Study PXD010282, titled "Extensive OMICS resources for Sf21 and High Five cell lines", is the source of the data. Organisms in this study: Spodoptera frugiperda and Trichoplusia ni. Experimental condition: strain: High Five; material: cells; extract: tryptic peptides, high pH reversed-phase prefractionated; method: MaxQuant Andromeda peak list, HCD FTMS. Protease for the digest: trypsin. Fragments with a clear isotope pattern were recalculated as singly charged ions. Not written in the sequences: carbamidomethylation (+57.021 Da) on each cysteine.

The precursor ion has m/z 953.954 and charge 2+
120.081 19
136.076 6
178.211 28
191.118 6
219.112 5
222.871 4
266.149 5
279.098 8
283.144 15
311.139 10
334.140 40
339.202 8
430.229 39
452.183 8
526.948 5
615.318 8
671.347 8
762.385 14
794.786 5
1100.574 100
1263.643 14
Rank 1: FADYFYPQLFGGAPADK
Conf.: fairly high, 90%
Mods: none; Chemical formula: C93H123N19O25; Calculated mass: 1905.8938 Da; Protein match: Glutathione S-transferase 1-1-like isoform X1 (LOC113497009, A0A7E5VV73); Residues: 121-137; Taxon: Trichoplusia ni; Observed mass: 1905.893 Da
Annotation: imm(F) = 120.08, imm(Y) = 136.08, a2 = 191.12, b2 = 219.11, internal DY = 279.10, internal YF-CO = 283.14, internal YF = 311.14, b3 = 334.14, internal PQL = 339.20, y4 = 430.23, y7 = 615.32, y8 = 762.39, y11 = 1100.57, y12 = 1263.64